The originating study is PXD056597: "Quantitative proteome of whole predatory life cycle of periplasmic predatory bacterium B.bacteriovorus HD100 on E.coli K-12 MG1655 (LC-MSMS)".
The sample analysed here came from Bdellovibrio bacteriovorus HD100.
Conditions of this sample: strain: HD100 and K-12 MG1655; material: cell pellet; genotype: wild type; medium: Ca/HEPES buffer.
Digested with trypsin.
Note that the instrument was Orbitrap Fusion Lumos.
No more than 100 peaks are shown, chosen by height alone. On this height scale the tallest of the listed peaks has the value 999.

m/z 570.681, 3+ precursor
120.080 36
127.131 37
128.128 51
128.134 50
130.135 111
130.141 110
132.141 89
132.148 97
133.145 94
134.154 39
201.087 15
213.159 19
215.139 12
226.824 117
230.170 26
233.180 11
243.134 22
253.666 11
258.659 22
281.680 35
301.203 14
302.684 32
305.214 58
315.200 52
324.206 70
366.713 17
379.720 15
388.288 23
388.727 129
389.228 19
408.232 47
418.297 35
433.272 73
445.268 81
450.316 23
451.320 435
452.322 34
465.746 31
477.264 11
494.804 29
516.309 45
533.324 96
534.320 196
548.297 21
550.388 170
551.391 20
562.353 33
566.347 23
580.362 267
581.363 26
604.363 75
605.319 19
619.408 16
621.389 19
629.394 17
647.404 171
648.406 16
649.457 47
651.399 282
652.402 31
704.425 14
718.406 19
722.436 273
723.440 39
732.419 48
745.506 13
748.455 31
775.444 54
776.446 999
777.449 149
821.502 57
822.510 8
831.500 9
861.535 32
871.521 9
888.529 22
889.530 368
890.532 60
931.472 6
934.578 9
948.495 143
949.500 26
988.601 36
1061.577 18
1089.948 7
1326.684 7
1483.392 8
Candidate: [TMTpro]-QTLEIVAAEK[TMTpro]
Chance of being right: 99%
Formula: C64[13C]14H134N14[15N]4O23; Theoretical neutral mass: 1709.0220 Da; Matched intensity: 72%; Backbone bonds with an ion: 9 of 9; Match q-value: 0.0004; Organism: Bdellovibrio bacteriovorus
Annotation:
m/z 451.320: y1
m/z 580.362: y2
m/z 651.399: y3
m/z 722.436: y4
m/z 821.502: y5
m/z 433.272: b1
m/z 534.320: b2
m/z 647.404: b3
m/z 776.446: b4
m/z 889.530: b5
m/z 988.601: b6
m/z 562.353: y2-H2O
m/z 281.680: y2-H2O++
m/z 704.425: y4-H2O
m/z 516.309: b2-H2O
m/z 629.394: b3-H2O
m/z 871.521: b5-H2O
m/z 619.408: a3
m/z 748.455: a4
m/z 861.535: a5
m/z 201.087: int(AE)
m/z 213.159: int(IV)
m/z 215.139: int(TL)
m/z 243.134: int(LE)
m/z 305.214: whole tag
m/z 127.131: reporter ion
m/z 128.128: reporter ion
m/z 128.134: reporter ion
m/z 130.135: reporter ion
m/z 130.141: reporter ion
m/z 132.141: reporter ion
m/z 132.148: reporter ion
m/z 133.145: reporter ion
m/z 134.154: reporter ion
m/z 452.322: y1 isotope
m/z 581.363: y2 isotope
m/z 648.406: b3 isotope
m/z 652.402: y3 isotope
m/z 723.440: y4 isotope
m/z 777.449: b4 isotope
m/z 822.510: y5 isotope
m/z 890.532: b5 isotope